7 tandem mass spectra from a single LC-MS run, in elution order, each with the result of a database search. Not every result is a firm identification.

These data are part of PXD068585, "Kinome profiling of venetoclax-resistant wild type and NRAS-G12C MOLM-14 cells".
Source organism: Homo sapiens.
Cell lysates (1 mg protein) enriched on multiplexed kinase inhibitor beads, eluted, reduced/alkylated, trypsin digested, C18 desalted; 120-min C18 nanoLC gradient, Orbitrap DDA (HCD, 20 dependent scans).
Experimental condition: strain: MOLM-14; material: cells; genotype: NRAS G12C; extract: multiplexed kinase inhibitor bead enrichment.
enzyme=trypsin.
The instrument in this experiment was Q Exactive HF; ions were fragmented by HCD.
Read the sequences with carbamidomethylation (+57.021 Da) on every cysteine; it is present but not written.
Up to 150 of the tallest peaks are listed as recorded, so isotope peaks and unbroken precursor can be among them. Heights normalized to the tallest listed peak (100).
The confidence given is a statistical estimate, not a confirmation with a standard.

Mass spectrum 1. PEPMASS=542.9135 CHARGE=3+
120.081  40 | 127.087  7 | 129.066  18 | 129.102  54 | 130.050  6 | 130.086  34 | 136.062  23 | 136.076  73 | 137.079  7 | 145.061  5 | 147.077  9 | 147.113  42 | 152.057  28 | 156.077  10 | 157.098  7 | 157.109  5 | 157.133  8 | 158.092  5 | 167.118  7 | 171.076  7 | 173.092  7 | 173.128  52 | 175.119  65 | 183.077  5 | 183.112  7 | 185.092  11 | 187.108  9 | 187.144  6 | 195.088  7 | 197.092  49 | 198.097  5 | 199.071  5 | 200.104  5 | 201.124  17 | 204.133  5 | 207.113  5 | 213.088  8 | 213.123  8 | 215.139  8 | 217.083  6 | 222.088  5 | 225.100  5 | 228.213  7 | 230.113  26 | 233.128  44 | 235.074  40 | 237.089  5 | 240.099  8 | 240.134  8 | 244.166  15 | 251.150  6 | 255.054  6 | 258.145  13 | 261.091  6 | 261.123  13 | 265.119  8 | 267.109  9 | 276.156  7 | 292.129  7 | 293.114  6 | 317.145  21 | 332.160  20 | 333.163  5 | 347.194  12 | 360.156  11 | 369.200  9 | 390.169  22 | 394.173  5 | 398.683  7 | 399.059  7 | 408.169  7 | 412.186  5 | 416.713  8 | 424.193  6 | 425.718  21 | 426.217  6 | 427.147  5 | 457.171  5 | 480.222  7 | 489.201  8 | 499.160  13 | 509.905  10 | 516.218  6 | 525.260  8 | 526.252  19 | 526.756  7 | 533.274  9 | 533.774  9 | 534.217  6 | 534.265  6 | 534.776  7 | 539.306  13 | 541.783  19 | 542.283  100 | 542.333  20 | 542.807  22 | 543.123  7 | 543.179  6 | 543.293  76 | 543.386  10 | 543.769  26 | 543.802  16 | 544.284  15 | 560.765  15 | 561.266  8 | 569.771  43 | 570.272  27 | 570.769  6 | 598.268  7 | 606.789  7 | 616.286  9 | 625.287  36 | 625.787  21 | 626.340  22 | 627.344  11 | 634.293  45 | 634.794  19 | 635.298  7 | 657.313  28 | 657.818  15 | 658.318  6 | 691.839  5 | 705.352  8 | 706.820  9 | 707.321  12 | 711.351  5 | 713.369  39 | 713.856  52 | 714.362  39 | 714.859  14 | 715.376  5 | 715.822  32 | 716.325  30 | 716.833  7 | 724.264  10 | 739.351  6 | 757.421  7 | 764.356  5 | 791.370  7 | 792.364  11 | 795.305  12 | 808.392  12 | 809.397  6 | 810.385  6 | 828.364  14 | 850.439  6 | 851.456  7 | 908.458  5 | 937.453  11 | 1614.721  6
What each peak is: 175.119 y1, 369.200 y3, 539.306 y5, 626.340 y6, 713.369 y7, 425.718 y8²⁺, 526.252 y11²⁺, 569.771 y12²⁺, 634.293 y13²⁺, 715.822 y14²⁺, 764.356 y15²⁺, 509.905 y15³⁺, 197.092 b2, 360.156 b3, 489.201 b4, 157.109 y1-H2O, 158.092 y1-NH3, 416.713 y8-H2O²⁺, 560.765 y12-H2O²⁺, 625.287 y13-H2O²⁺, 706.820 y14-H2O²⁺, 332.160 a3, 240.134 int. SGL-H2O, 258.145 int. SGL, 390.169 int. PYE, 534.217 int. PYESG, 136.076 immonium Y, 137.079 immonium Y 13C, 198.097 b2 13C, 333.163 a3 13C, 426.217 y8²⁺ 13C, 526.756 y11²⁺ 13C, 561.266 y12-H2O²⁺ 13C, 570.272 y12²⁺ 13C, 570.769 y12²⁺ 13C2, 625.787 y13-H2O²⁺ 13C, 627.344 y6 13C, 634.794 y13²⁺ 13C, 635.298 y13²⁺ 13C2, 707.321 y14-H2O²⁺ 13C, 716.325 y14²⁺ 13C, 716.833 y14²⁺ 13C2
Peptide: (+42.01)-GPYESGSGHSSGLGHR
Conf.: 0.80

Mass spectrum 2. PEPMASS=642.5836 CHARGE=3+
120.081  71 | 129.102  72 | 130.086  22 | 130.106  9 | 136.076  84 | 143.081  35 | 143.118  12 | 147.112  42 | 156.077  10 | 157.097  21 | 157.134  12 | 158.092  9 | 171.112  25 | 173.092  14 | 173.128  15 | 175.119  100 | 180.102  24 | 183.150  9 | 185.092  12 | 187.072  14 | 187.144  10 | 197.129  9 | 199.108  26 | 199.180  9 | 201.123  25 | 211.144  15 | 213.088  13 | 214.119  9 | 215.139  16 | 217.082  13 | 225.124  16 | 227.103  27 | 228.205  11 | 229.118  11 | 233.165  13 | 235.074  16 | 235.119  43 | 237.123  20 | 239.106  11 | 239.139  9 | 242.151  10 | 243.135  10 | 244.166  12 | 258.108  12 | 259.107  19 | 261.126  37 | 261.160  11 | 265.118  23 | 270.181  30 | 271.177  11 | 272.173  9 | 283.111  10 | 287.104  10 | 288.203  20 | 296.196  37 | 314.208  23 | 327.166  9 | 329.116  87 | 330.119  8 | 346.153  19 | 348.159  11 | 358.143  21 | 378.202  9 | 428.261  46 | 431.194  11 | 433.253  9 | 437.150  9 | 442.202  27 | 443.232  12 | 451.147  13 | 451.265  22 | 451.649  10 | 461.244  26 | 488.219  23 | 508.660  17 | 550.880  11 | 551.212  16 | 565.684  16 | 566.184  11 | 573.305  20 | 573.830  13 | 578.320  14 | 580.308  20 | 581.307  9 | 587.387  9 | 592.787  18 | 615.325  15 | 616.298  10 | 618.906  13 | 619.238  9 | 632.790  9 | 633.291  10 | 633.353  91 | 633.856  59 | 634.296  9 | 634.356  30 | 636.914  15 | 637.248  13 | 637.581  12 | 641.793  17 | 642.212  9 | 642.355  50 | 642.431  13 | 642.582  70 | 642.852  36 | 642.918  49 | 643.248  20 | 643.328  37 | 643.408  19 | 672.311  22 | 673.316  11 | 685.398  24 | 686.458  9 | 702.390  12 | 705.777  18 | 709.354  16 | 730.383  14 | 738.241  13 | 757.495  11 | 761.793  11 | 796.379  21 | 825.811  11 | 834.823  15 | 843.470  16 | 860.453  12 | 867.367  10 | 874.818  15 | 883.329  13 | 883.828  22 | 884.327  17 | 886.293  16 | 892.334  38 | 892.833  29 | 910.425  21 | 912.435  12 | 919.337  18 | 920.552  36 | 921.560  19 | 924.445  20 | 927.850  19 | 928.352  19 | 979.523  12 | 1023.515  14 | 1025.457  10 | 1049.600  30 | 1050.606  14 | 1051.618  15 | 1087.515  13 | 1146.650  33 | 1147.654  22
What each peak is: 175.119 y1, 288.203 y2, 451.265 y3, 580.308 y4, 709.354 y5, 796.379 y6, 910.425 y7, 1025.457 y8, 705.777 y11²⁺, 834.823 y13²⁺, 892.334 y14²⁺, 927.850 y15²⁺, 618.906 y15³⁺, 143.081 b2, 258.108 b3, 158.092 y1-NH3, 271.177 y2-NH3, 433.253 y3-H2O, 825.811 y13-H2O²⁺, 883.329 y14-H2O²⁺, 919.337 y15-NH3²⁺, 642.582 prec³⁺, 120.081 immonium F, 136.076 immonium Y, 581.307 y4 13C, 619.238 y15³⁺ 13C, 642.918 prec³⁺ 13C, 643.248 prec³⁺ 13C2, 883.828 y14-H2O²⁺ 13C, 884.327 y14-H2O²⁺ 13C2, 892.833 y14²⁺ 13C, 928.352 y15²⁺ 13C
Peptide: AADEEAFEDNSEEYIR with a calcium ion in place of two protons (+37.947 Da); the site is not settled
Conf.: 0.90

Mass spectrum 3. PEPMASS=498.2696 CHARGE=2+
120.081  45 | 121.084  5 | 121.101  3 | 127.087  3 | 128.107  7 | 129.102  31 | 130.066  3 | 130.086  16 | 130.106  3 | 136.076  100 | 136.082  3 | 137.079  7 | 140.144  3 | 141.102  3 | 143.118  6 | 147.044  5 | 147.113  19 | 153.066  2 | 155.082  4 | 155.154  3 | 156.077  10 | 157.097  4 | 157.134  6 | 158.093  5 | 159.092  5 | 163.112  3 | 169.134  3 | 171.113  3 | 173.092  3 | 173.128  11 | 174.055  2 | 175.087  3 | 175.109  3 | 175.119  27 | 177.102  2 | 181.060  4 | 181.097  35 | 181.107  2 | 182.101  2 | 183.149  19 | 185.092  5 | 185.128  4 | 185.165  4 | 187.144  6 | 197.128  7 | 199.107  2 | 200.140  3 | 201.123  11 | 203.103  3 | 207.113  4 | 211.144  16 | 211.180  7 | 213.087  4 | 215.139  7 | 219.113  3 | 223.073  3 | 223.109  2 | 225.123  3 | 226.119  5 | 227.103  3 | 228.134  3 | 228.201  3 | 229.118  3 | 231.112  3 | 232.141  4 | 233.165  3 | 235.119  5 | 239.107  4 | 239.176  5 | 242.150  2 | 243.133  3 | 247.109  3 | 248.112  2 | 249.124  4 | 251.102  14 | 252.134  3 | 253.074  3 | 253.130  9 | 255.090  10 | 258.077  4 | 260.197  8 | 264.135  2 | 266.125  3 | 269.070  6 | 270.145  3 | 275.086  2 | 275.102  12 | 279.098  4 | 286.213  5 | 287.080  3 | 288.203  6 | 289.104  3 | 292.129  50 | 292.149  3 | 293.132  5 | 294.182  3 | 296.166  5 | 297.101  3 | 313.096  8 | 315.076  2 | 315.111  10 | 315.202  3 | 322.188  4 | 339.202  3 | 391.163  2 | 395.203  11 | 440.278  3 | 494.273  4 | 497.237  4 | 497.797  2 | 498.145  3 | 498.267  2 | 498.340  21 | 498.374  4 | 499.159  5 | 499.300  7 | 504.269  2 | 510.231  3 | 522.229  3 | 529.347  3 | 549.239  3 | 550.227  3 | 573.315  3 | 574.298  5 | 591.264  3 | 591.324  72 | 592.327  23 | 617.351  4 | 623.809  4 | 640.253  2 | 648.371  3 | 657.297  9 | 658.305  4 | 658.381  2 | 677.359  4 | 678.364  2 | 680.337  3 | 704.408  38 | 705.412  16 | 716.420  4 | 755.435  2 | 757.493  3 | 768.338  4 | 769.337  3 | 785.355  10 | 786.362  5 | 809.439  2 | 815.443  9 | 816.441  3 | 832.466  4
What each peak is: 175.119 y1, 322.188 y2, 494.273 y4, 591.324 y5, 296.166 y5²⁺, 704.408 y6, 832.466 y7, 292.129 b2, 158.093 y1-NH3, 573.315 y5-H2O, 574.298 y5-NH3, 815.443 y7-NH3, 275.102 b2-NH3, 264.135 a2, 498.267 prec²⁺, 155.082 int. TA-H2O, 171.113 int. PT-CO, 173.092 int. TA, 181.097 int. PT-H2O, 183.149 int. LP-CO, 199.107 int. PT, 211.144 int. LP, 219.113 int. AF, 242.150 int. QL, 252.134 int. PTA-H2O, 270.145 int. PTA, 339.202 int. QLP, 120.081 immonium F, 136.076 immonium Y, 121.084 immonium F 13C, 137.079 immonium Y 13C, 182.101 int. PT-H2O 13C, 293.132 b2 13C, 592.327 y5 13C, 705.412 y6 13C, 816.441 y7-NH3 13C
Peptide: YQLPTAFR
Conf.: 0.99

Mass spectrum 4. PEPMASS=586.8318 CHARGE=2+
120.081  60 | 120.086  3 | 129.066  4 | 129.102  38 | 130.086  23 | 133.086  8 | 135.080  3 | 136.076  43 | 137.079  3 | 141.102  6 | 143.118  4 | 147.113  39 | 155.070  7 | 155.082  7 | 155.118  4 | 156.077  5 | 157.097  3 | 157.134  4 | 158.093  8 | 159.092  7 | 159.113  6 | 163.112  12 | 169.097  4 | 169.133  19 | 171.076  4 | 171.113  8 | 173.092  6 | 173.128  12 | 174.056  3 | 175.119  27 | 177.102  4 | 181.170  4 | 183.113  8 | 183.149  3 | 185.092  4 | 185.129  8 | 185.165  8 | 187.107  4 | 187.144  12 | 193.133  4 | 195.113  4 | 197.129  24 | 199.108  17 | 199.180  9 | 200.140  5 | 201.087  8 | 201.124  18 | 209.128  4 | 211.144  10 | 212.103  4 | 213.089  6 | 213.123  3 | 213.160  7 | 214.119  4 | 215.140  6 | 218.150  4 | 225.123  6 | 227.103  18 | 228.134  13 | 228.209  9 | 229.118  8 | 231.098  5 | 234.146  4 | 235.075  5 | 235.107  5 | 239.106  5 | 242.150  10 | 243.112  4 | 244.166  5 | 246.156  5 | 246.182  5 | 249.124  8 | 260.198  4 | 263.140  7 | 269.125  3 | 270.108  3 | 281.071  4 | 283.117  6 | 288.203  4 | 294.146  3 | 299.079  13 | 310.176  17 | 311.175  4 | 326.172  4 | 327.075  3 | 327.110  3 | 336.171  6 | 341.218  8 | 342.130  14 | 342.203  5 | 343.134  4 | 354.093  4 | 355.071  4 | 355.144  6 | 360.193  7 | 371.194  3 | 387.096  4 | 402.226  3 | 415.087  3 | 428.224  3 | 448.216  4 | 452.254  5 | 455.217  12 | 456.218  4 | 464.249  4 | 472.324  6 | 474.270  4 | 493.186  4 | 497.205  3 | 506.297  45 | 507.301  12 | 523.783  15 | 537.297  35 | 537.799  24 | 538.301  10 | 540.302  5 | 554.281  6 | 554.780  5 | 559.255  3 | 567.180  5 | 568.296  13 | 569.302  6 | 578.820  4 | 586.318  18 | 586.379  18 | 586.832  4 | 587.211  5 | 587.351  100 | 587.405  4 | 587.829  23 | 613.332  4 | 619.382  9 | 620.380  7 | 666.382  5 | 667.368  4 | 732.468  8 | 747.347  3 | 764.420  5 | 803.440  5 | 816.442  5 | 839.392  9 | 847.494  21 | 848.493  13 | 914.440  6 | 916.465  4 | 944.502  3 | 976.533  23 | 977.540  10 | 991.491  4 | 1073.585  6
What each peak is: 147.113 y1, 310.176 y2, 506.297 y4, 619.382 y5, 732.468 y6, 847.494 y7, 976.533 y8, 1073.585 y9, 537.297 y9²⁺, 197.129 b2, 326.172 b3, 554.281 b5, 667.368 b6, 764.420 b7, 129.102 y1-H2O, 130.086 y1-NH3, 169.133 a2, 586.832 prec²⁺, 342.130 int. PED, 342.203 int. DLL, 360.193 int. PVY, 455.217 int. PEDL, 568.296 int. PEDLL, 136.076 immonium Y, 137.079 immonium Y 13C, 343.134 int. PED 13C, 456.218 int. PEDL 13C, 507.301 y4 13C, 537.799 y9²⁺ 13C, 538.301 y9²⁺ 13C2, 569.302 int. PEDLL 13C, 620.380 y5 13C, 848.493 y7 13C, 977.540 y8 13C
Peptide: VPEDLLPVYK
Conf.: 0.99

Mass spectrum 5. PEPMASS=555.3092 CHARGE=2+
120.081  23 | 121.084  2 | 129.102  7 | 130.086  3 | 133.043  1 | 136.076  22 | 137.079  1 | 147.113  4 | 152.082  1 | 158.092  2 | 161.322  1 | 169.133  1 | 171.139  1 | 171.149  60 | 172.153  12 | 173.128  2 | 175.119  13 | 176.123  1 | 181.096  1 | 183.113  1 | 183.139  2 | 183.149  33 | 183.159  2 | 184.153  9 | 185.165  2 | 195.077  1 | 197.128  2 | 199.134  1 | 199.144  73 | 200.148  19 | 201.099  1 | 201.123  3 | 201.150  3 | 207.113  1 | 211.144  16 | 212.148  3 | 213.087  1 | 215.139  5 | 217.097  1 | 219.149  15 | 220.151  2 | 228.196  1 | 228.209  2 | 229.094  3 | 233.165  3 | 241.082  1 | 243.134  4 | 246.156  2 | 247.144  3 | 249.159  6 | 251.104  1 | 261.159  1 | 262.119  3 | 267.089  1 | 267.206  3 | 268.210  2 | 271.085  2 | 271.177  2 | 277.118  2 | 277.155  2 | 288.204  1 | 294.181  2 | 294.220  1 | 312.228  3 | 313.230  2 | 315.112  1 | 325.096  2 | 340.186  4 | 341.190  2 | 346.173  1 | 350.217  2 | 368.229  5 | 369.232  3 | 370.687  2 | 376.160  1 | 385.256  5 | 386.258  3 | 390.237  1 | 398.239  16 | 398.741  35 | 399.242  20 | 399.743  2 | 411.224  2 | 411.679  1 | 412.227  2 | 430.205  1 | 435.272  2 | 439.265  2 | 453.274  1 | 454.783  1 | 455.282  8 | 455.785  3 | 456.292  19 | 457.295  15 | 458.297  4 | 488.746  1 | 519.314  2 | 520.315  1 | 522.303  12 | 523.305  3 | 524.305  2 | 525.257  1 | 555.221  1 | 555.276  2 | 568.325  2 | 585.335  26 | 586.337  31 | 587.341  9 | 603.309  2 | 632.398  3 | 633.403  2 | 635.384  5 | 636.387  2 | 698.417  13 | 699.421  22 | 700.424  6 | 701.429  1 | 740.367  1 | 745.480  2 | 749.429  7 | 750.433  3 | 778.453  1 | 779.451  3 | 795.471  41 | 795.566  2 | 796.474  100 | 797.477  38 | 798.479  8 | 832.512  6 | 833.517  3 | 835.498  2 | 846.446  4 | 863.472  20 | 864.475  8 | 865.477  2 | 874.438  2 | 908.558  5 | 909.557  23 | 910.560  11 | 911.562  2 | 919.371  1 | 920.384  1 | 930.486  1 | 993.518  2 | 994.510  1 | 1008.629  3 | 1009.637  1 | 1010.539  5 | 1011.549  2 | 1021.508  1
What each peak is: 175.119 y1, 288.204 y2, 435.272 y3, 522.303 y4, 635.384 y5, 749.429 y6, 863.472 y7, 1010.539 y8, 247.144 b2, 158.092 y1-NH3, 271.177 y2-NH3, 846.446 y7-NH3, 993.518 y8-NH3, 219.149 a2, 120.081 immonium F, 121.084 immonium F 13C, 176.123 y1 13C, 220.151 a2 13C, 523.305 y4 13C, 636.387 y5 13C, 750.433 y6 13C, 864.475 y7 13C, 865.477 y7 13C2, 1011.549 y8 13C
Peptide: VFNNISFLR
Conf.: 0.90

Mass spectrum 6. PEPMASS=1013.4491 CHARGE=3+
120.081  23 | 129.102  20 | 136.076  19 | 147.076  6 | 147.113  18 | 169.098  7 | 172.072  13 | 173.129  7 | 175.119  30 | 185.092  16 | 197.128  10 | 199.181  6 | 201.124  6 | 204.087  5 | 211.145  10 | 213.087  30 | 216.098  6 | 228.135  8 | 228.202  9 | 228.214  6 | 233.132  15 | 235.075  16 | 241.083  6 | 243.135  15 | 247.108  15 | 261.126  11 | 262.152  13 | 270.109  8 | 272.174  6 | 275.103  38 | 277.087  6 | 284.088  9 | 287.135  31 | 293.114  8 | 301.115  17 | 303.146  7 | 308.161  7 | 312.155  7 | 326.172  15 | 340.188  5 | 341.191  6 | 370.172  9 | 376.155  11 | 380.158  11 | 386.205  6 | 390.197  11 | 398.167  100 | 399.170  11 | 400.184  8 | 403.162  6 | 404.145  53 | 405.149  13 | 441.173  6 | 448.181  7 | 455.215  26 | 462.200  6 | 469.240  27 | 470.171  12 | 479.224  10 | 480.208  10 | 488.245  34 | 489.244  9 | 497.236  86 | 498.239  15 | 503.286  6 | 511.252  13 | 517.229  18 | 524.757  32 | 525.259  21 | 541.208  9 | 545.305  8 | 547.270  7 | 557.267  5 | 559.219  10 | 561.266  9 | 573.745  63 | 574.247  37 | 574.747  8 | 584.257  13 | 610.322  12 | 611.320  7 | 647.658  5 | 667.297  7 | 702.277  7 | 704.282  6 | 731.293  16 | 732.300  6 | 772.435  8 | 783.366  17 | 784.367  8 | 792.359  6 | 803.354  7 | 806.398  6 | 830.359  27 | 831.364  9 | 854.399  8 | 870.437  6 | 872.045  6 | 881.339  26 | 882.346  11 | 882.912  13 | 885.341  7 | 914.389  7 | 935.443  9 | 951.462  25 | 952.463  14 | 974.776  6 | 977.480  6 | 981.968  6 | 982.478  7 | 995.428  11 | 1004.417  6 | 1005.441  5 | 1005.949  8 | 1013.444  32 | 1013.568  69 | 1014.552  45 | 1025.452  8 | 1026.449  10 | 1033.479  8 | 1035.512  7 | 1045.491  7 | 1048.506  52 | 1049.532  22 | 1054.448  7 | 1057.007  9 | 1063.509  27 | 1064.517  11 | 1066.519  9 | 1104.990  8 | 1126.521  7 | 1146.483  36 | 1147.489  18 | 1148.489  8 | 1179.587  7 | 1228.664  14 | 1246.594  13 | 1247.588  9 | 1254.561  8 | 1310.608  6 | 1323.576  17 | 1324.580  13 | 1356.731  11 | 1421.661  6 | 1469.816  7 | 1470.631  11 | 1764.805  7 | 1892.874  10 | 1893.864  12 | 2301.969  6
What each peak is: 175.119 y1, 262.152 y2, 488.245 y4, 881.339 y7, 441.173 y7²⁺, 1146.483 y10, 573.745 y10²⁺, 1104.990 y19²⁺, 213.087 b2, 326.172 b3, 455.215 b4, 584.257 b5, 731.293 b6, 830.359 b7, 1764.805 b15, 882.912 b15²⁺, 1892.874 b16, 557.267 y5-H3PO4, 783.366 y7-H3PO4, 854.399 y8-H3PO4, 951.462 y9-H3PO4, 1048.506 y10-H3PO4, 524.757 y10-H3PO4²⁺, 308.161 b3-H2O, 667.297 b6-CH4SO, 185.092 a2, 1013.444 prec³⁺, 340.188 int. PLE, 376.155 int. EM(+15.99)V, 489.244 y4 13C, 525.259 y10-H3PO4²⁺ 13C, 574.247 y10²⁺ 13C, 574.747 y10²⁺ 13C2, 732.300 b6 13C, 784.367 y7-H3PO4 13C, 831.364 b7 13C, 882.346 y7 13C, 952.463 y9-H3PO4 13C, 1147.489 y10 13C, 1148.489 y10 13C2, 1893.864 b16 13C
Peptide: DPLEEM(+15.99)VPLSHLEEEQPPAPES(+79.97)PESR
Conf.: 0.95

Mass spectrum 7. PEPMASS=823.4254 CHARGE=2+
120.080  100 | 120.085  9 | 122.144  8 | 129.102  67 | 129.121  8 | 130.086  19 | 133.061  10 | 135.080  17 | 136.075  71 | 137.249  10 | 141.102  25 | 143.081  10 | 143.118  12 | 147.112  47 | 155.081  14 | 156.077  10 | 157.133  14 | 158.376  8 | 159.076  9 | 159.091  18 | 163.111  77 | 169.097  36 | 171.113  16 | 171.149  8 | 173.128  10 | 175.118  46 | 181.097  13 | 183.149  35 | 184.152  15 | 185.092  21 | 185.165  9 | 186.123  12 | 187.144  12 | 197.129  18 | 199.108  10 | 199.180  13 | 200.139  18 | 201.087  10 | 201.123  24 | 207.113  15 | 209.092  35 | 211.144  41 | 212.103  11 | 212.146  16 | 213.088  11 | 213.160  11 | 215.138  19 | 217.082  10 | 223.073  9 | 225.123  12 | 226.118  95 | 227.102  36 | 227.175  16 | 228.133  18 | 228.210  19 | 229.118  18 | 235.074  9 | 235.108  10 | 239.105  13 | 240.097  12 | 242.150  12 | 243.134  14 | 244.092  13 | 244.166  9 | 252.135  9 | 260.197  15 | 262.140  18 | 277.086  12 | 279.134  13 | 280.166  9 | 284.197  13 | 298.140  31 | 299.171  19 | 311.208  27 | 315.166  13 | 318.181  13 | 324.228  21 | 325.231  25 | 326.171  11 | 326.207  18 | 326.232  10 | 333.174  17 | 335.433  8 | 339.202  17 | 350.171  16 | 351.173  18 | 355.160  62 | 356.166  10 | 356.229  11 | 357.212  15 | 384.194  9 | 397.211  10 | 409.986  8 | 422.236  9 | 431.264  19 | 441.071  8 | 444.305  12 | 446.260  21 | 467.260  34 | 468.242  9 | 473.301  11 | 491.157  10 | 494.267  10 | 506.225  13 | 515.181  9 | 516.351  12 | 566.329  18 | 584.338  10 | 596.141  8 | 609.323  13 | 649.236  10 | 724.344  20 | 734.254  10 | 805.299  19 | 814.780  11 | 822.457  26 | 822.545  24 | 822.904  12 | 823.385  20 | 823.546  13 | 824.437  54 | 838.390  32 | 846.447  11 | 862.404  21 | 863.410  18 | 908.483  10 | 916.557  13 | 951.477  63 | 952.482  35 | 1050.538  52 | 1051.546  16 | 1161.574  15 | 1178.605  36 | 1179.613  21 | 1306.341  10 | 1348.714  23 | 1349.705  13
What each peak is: 147.112 y1, 262.140 y2, 333.174 y3, 446.260 y4, 609.323 y5, 724.344 y6, 838.390 y7, 951.477 y8, 1050.538 y9, 1178.605 y10, 1348.714 y12, 227.102 b2, 298.140 b3, 355.160 b4, 468.242 b5, 129.102 y1-H2O, 130.086 y1-NH3, 315.166 y3-H2O, 1161.574 y10-NH3, 209.092 b2-H2O, 199.108 a2, 226.118 int. PAG, 242.150 int. AGL, 299.171 int. GLQ, 339.202 int. PAGL, 467.260 int. PAGLQ, 506.225 int. LNDY, 566.329 int. PAGLQV, 136.075 immonium Y, 356.166 b4 13C, 952.482 y8 13C, 1051.546 y9 13C, 1179.613 y10 13C, 1349.705 y12 13C
Peptide: (+42.01)-SPAGLQVLNDYLADK
Conf.: 0.90